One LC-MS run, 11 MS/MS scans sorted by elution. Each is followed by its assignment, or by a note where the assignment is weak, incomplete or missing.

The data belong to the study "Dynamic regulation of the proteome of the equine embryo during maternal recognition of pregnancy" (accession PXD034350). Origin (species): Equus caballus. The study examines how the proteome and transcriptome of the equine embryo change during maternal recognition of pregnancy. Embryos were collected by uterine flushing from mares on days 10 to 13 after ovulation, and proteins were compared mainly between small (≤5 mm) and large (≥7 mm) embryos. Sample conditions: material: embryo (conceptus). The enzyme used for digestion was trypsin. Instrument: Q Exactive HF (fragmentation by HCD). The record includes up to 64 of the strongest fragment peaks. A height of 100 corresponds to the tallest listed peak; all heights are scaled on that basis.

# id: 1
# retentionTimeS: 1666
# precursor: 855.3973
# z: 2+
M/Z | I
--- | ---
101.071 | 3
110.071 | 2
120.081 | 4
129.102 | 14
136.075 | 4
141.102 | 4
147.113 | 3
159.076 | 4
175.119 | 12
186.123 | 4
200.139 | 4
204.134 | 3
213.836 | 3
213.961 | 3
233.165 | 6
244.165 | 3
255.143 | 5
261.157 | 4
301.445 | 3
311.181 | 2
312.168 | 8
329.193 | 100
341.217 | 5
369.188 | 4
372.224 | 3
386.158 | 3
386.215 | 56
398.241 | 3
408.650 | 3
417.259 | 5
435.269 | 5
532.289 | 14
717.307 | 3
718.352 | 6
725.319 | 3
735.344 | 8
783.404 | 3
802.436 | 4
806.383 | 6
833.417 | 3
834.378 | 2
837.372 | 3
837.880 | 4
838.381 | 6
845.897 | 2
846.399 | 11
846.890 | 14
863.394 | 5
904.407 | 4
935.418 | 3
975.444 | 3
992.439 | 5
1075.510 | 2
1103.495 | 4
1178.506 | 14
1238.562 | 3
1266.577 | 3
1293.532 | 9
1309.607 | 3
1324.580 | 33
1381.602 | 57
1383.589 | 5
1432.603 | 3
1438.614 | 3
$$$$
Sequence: IFRDGEE[+57.0215]AGAYDGPR
ID confidence: 75%
Alternative assignments: none
Labelled peaks:
* 329.193 = y(3)
* 1381.602 = b(12)
* 1178.506 = y(11)
* 846.890 = precursor-17^2
* 532.289 = b(4)
* 175.119 = y(1)
* 846.399 = precursor-18^2
* 1293.532 = y(12)
* 312.168 = y(3)-17
* 735.344 = y(7)
* 718.352 = b(6)
* 806.383 = y(8)
* 233.165 = a(2)
* 992.439 = y(9)
* 417.259 = b(3)
* 255.143 = y(2)-17
* 136.075 = imm Y
* 261.157 = b(2)
* 120.081 = imm F
* 904.407 = b(7)
* 1103.495 = b(10)
* 1432.603 = y(13)-17
* 1266.577 = b(11)
* 725.319 = y(13)^2
* 1438.614 = b(13)
* 975.444 = b(8)
* 311.181 = y(3)-18
* 1075.510 = a(10)

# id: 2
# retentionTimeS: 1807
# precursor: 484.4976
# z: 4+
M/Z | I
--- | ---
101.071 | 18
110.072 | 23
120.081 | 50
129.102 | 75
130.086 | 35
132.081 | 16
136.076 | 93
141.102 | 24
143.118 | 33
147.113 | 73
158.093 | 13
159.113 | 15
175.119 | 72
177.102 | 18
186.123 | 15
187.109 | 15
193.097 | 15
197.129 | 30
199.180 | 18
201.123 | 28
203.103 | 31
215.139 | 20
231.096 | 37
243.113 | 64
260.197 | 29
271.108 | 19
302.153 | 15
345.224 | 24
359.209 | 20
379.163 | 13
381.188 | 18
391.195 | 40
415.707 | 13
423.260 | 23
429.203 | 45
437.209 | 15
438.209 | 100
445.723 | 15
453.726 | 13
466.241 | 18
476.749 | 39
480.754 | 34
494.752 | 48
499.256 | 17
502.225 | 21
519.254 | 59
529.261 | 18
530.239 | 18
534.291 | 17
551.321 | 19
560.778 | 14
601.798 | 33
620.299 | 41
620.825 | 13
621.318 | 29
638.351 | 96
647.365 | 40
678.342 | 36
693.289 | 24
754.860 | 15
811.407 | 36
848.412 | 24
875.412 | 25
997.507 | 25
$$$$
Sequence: [+57.0215]-THGIHASNIVDLTQTDR
ID confidence: 50%
Alternative assignments: TH[+57.0215]GIHASNIVDLTQTDR - 20%
Positional isomers that this scan does not fully resolve.
Labelled peaks under the best match:
* 438.209 = b(8)^2
* 175.119 = y(1)
* 519.254 = y(4)
* 494.752 = b(9)^2
* 429.203 = b(8)-18^2
* 620.299 = y(5)
* 391.195 = y(3)
* 601.798 = b(11)^2
* 875.412 = b(8)
* 848.412 = y(7)
* 110.072 = imm H
* 502.225 = y(4)-17
* 101.071 = imm Q
* 381.188 = b(7)^2
* 466.241 = b(4)
* 302.153 = b(5)^2
* 415.707 = y(7)-18^2
* 158.093 = y(1)-17

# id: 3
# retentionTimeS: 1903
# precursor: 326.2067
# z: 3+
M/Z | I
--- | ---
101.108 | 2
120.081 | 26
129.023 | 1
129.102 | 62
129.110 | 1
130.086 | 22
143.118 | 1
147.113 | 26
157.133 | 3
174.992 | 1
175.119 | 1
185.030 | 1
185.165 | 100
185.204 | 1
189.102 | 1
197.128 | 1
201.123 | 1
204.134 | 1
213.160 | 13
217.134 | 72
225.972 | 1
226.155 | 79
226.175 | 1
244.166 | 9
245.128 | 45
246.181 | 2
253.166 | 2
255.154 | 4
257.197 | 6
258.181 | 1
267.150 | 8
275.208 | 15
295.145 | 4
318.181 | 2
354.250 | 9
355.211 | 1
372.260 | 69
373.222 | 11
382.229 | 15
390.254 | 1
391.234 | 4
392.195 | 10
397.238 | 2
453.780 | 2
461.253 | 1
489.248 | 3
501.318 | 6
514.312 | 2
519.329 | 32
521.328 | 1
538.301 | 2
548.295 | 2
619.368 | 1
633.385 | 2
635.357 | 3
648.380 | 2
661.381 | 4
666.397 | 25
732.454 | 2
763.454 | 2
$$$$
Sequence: VIPFFPKK isolated at M+1
ID confidence: 99%
Alternative assignments: none
Modifications: none; Monoisotopic mass: 974.5953 Da; Matched intensity: 91%; Protein: Uncharacterized protein (LOC102148236, A0A9L0RG39); Organism: Equus caballus
Labelled peaks:
* 185.165 = a(2)
* 226.155 = internal PK
* 217.134 = internal PF-28
* 372.260 = y(3)
* 129.102 = y(1)-18
* 245.128 = internal PF
* 519.329 = y(4)
* 147.113 = y(1)
* 120.081 = imm F
* 666.397 = y(5)
* 130.086 = y(1)-17
* 382.229 = y(6)^2
* 275.208 = y(2)
* 213.160 = b(2)
* 373.222 = internal FPK
* 392.195 = internal PFF
* 354.250 = y(3)-18
* 267.150 = internal FF-28
* 501.318 = y(4)-18
* 257.197 = y(2)-18
* 255.154 = y(6)^3
* 295.145 = internal FF
* 489.248 = internal PFFP
* 763.454 = y(6)
* 101.108 = imm K
* 258.181 = y(2)-17

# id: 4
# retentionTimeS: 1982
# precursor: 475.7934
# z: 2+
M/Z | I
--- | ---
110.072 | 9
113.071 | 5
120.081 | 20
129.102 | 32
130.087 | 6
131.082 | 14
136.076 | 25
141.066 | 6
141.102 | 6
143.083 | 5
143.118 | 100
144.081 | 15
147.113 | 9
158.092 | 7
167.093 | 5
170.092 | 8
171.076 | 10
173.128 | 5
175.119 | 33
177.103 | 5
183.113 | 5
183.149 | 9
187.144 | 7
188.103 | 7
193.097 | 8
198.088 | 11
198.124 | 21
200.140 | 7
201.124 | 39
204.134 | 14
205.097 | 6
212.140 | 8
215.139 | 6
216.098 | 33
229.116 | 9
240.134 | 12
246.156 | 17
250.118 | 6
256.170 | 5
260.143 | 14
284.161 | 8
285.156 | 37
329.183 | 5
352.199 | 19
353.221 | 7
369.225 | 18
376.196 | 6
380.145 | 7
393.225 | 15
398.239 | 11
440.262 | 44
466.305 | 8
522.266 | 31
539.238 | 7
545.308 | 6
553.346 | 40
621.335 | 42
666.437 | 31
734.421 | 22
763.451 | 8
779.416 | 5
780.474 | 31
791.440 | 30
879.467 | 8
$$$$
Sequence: [+57.0215]-INLIAPPR
ID confidence: 90%
Alternative assignments: none
Modifications: carbamidomethylation on the N-terminus; Monoisotopic mass: 949.5709 Da; Matched intensity: 37%; Protein: Eukaryotic translation initiation factor 2 subunit 1 (EIF2S1, A0A9L0TM85); Organism: Equus caballus
Labelled peaks:
* 143.118 = a(1)
* 440.262 = y(4)
* 553.346 = y(5)
* 285.156 = b(2)
* 175.119 = y(1)
* 780.474 = y(7)
* 666.437 = y(6)
* 352.199 = y(3)-17
* 369.225 = y(3)
* 398.239 = b(3)
* 763.451 = y(7)-17
* 158.092 = y(1)-17

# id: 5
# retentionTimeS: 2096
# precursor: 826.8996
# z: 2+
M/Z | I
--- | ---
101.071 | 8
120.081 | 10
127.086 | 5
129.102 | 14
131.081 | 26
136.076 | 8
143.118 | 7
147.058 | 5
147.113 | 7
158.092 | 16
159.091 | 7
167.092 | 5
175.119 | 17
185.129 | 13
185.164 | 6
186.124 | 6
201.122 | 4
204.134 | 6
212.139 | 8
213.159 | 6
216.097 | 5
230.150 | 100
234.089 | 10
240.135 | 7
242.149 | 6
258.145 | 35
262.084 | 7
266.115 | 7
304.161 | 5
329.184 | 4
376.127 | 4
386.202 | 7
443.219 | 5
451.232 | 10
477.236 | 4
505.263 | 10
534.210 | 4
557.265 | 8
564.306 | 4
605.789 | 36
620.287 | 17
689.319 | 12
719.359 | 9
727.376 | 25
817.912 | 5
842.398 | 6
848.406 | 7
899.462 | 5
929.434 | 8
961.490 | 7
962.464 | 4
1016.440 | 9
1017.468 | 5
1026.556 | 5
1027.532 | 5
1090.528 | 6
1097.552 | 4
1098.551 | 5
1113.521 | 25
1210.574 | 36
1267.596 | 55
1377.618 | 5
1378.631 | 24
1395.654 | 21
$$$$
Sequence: [+57.0215]-TVQGPPSSDYIFER
ID confidence: 55%
Alternative assignments: none
Labelled peaks:
* 230.150 = a(2)
* 1267.596 = y(11)
* 605.789 = y(10)^2
* 1210.574 = y(10)
* 258.145 = b(2)
* 131.081 = a(1)
* 727.376 = y(5)
* 1113.521 = y(9)
* 1378.631 = y(12)-17
* 1395.654 = y(12)
* 175.119 = y(1)
* 158.092 = y(1)-17
* 689.319 = y(12)-18^2
* 451.232 = y(3)
* 120.081 = imm F
* 929.434 = y(7)
* 557.265 = y(9)^2
* 101.071 = imm Q
* 136.076 = imm Y
* 386.202 = b(3)
* 240.135 = b(2)-18
* 842.398 = y(6)
* 304.161 = y(2)
* 443.219 = b(4)
* 564.306 = y(4)

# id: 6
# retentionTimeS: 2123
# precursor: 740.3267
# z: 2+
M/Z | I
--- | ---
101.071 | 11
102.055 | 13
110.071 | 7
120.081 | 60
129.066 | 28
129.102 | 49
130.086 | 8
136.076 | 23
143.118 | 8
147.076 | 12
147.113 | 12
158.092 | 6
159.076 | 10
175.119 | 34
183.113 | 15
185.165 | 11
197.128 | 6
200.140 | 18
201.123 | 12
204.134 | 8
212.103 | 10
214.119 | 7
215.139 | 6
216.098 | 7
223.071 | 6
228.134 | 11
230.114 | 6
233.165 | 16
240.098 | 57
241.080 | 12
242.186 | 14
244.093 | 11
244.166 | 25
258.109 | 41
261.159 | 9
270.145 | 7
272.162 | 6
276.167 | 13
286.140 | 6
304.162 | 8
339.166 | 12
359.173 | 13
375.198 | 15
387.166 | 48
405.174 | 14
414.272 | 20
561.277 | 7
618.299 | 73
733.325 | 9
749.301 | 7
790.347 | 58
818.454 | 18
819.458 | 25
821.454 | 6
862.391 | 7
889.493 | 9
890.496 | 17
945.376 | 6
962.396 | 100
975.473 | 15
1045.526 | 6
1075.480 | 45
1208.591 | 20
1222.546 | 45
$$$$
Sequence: EQFLD[+57.0215]GDGWAER
ID confidence: 75%
Alternative assignments: none
Labelled peaks:
* 962.396 = y(8)
* 618.299 = y(5)
* 120.081 = imm F
* 790.347 = y(7)
* 240.098 = b(2)-18
* 387.166 = b(3)-18
* 1075.480 = y(9)
* 1222.546 = y(10)
* 258.109 = b(2)
* 175.119 = y(1)
* 233.165 = internal FL-28
* 375.198 = y(3)
* 405.174 = b(3)
* 102.055 = a(1)
* 241.080 = b(2)-17
* 101.071 = imm Q
* 261.159 = internal FL
* 733.325 = y(6)
* 304.162 = y(2)
* 561.277 = y(4)
* 230.114 = a(2)
* 945.376 = y(8)-17
* 158.092 = y(1)-17
* 286.140 = internal LD[+57.0215]

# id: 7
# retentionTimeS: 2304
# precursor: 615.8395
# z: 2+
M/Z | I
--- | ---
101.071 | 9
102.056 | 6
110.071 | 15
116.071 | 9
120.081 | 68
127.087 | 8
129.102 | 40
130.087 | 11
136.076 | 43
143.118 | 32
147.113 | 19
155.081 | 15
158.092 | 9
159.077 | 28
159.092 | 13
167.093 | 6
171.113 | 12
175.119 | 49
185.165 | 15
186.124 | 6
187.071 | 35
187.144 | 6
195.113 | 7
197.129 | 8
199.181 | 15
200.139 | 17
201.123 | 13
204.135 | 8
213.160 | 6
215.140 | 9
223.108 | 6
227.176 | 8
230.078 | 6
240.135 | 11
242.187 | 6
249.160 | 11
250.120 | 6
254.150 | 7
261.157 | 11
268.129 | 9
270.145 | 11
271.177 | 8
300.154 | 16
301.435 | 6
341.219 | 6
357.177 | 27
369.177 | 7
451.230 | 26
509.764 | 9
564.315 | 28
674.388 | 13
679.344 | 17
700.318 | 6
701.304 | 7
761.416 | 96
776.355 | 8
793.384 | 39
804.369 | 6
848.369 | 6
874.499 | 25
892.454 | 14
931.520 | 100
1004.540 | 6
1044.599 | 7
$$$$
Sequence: DALGISD[+57.0215]TLIR
ID confidence: 70%
Alternative assignments: none
Labelled peaks:
* 931.520 = y(8)
* 761.416 = y(6)
* 175.119 = y(1)
* 187.071 = b(2)
* 159.077 = a(2)
* 357.177 = b(4)
* 874.499 = y(7)
* 300.154 = b(3)
* 674.388 = y(5)
* 158.092 = y(1)-17
* 271.177 = y(2)-17
* 1044.599 = y(9)

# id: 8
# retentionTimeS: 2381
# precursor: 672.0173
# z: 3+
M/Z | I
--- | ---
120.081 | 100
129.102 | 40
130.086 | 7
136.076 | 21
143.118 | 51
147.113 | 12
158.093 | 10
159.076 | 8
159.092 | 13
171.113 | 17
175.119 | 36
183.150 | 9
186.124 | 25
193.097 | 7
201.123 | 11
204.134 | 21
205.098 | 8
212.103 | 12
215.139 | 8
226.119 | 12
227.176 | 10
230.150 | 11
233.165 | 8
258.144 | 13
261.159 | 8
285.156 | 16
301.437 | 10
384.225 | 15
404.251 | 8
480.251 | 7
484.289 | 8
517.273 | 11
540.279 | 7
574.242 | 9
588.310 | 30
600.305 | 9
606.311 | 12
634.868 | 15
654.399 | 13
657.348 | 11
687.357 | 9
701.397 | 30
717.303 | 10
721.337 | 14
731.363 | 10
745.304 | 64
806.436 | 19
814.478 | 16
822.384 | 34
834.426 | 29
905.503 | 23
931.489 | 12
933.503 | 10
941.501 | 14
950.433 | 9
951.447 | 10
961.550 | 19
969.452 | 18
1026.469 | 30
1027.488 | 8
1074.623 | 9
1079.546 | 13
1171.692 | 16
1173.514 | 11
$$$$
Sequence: RC[+57.0215]AADGNPPLFLLAENVR isolated at M+1
ID confidence: 99%
Alternative assignments: none
Modifications: carbamidomethylation on C2; Monoisotopic mass: 2012.0262 Da; Matched intensity: 33%; Protein: Low-density lipoprotein receptor-related protein 2 (LRP2, F6ZGI6); Organism: Equus caballus
Labelled peaks:
* 120.081 = imm F
* 745.304 = b(7)
* 175.119 = y(1)
* 701.397 = y(6)
* 588.310 = y(5)
* 961.550 = y(8)
* 814.478 = y(7)
* 1171.692 = y(10)
* 634.868 = y(11)^2
* 517.273 = y(4)
* 158.093 = y(1)-17
* 574.242 = b(5)
* 1074.623 = y(9)

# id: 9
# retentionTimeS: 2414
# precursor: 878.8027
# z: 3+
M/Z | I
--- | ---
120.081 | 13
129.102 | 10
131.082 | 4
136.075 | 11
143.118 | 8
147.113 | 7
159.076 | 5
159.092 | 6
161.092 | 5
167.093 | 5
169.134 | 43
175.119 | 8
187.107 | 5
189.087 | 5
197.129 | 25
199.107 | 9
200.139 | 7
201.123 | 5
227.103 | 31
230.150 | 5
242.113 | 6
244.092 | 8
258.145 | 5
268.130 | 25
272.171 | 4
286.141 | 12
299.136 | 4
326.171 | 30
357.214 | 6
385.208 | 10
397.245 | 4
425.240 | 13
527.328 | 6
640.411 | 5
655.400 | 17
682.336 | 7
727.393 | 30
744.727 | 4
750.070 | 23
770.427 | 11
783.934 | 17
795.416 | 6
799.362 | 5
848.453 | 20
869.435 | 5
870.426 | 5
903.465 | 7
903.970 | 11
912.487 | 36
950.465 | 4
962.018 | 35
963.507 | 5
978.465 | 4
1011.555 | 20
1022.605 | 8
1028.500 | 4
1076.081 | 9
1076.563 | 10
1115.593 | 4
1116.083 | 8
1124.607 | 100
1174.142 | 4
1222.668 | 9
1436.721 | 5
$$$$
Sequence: STPVPEVVQELPLTSAVDDVRQPR isolated at M+2
ID confidence: 99%
Alternative assignments: none
Modifications: none; Monoisotopic mass: 2631.3868 Da; Matched intensity: 72%; Protein: Occludin (OCLN, F6Y0W1); Organism: Equus caballus
Labelled peaks:
* 1124.607 = y(20)^2
* 169.134 = internal PV-28
* 912.487 = y(16)^2
* 962.018 = y(17)^2
* 227.103 = internal PE
* 727.393 = y(13)^2
* 326.171 = internal VPE
* 197.129 = internal PV
* 268.130 = b(3)-18
* 848.453 = y(15)^2
* 1011.555 = y(18)^2
* 655.400 = y(5)
* 783.934 = y(14)^2
* 425.240 = internal VPEV
* 286.141 = b(3)
* 903.970 = y(16)-17^2
* 770.427 = y(6)
* 385.208 = b(4)
* 1222.668 = y(22)^2
* 199.107 = internal TP
* 1076.081 = y(19)^2
* 1116.083 = y(20)-17^2
* 175.119 = y(1)
* 357.214 = a(4)
* 161.092 = a(2)
* 189.087 = b(2)
* 258.145 = a(3)
* 159.076 = internal SA
* 272.171 = y(2)
* 131.082 = internal SA-28
* 1115.593 = y(20)-18^2
* 1174.142 = y(21)^2

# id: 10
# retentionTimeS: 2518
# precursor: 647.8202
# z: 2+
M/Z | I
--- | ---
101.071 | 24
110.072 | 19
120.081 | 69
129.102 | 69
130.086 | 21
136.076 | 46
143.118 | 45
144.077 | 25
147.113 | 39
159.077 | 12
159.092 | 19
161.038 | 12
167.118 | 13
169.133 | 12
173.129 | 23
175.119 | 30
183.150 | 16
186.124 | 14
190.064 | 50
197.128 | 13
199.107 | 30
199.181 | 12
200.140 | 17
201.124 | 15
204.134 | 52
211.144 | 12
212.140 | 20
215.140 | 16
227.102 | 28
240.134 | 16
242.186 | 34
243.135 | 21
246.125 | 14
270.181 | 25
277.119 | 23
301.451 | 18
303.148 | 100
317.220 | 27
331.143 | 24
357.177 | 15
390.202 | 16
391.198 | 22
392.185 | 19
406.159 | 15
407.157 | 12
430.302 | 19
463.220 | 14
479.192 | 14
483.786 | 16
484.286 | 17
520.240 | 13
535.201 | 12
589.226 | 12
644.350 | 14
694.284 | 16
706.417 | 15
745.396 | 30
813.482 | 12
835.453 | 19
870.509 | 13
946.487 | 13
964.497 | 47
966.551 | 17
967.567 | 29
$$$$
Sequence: [+57.0215]-C[+57.0215]LEEFELLGK
ID confidence: 55%
Alternative assignments: none
Labelled peaks:
* 303.148 = a(2)
* 129.102 = y(1)-18
* 120.081 = imm F
* 204.134 = y(2)
* 190.064 = a(1)
* 964.497 = y(8)
* 147.113 = y(1)
* 317.220 = y(3)
* 331.143 = b(2)
* 130.086 = y(1)-17
* 430.302 = y(4)
* 835.453 = y(7)
* 390.202 = internal FEL
* 406.159 = internal EEF
* 706.417 = y(6)
* 186.124 = y(2)-18
* 946.487 = y(8)-18
* 589.226 = b(4)
* 535.201 = internal EEFE

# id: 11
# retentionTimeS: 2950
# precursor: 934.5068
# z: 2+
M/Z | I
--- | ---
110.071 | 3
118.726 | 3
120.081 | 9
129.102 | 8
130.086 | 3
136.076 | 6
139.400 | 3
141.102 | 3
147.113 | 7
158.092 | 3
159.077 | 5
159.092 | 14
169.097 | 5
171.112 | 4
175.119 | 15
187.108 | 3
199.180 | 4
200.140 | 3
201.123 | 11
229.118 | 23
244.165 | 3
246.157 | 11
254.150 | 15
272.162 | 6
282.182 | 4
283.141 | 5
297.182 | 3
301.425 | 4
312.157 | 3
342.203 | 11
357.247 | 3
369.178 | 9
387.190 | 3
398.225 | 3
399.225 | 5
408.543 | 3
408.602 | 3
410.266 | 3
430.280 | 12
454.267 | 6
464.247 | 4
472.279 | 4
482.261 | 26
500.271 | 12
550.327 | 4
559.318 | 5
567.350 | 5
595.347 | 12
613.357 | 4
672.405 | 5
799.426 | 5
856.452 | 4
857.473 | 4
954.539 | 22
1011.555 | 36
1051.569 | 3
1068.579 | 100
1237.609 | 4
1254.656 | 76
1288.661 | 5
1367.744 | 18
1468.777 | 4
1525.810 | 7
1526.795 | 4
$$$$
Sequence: DLLGTLWGGPANLEAIAR isolated at M+1
ID confidence: 99%
Alternative assignments: none
Modifications: none; Monoisotopic mass: 1865.9999 Da; Matched intensity: 79%
Labelled peaks:
* 1068.579 = y(11)
* 1254.656 = y(12)
* 1011.555 = y(10)
* 482.261 = b(5)-18
* 229.118 = b(2)
* 954.539 = y(9)
* 1367.744 = y(13)
* 175.119 = y(1)
* 254.150 = internal LGT-18
* 159.092 = imm W
* 595.347 = b(6)-18
* 500.271 = b(5)
* 430.280 = y(4)
* 201.123 = a(2)
* 246.157 = y(2)
* 342.203 = b(3)
* 1525.810 = y(15)
* 272.162 = internal LGT
* 399.225 = b(4)
* 799.426 = b(7)
* 159.077 = internal GT
* 283.141 = internal PAN
* 169.097 = internal PA
* 559.318 = y(5)
* 672.405 = y(6)
* 856.452 = b(8)
* 857.473 = y(8)
* 613.357 = b(6)
* 1468.777 = y(14)
* 472.279 = a(5)
* 171.112 = internal LG
* 1051.569 = y(11)-17
* 158.092 = y(1)-17
* 141.102 = internal PA-28